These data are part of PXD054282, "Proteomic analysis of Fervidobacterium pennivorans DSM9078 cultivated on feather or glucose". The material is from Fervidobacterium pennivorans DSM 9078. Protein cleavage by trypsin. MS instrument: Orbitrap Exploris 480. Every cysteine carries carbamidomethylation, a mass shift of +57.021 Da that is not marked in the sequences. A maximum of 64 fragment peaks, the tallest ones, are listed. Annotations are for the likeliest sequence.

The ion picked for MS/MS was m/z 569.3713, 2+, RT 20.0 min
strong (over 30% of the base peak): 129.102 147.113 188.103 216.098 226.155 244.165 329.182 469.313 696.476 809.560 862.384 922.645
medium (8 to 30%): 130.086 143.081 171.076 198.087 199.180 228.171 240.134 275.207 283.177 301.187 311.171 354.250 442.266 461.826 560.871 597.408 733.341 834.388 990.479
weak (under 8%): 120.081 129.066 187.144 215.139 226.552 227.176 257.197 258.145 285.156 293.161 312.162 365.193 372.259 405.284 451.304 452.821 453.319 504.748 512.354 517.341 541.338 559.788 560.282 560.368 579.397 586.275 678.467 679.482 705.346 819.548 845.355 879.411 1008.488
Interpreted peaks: 129.102 -> y1-H2O, 130.086 -> y1-NH3, 147.113 -> y1, 187.144 -> int. TL-CO, 188.103 -> a2, 198.087 -> b2-H2O, 199.180 -> int. LI-CO, 215.139 -> int. TL, 216.098 -> b2, 226.155 -> y2-H2O, 227.176 -> int. LI, 228.171 -> int. VK, 244.165 -> y2, 301.187 -> a3, 311.171 -> b3-H2O, 329.182 -> b3, 354.250 -> y3-H2O, 372.259 -> y3, 405.284 -> y7^2+, 442.266 -> b4, 451.304 -> y4-H2O, 453.319 -> int. VKPK, 461.826 -> y8^2+, 469.313 -> y4, 512.354 -> y9^2+, 541.338 -> b5, 560.368 -> prec-H2O^2+, 597.408 -> y5, 696.476 -> y6, 809.560 -> y7, 922.645 -> y8
Possible peptides: {"NTLIVKPKPK": 0.99}
Molecular formula: C53H96N14O13
Explained intensity: 77%
From protein: Large ribosomal subunit protein uL23 (rplW, H9UD95)
Taxon: Fervidobacterium pennivorans
Observed mass: 1136.728 Da
Peptide ends: one end was not made by the enzyme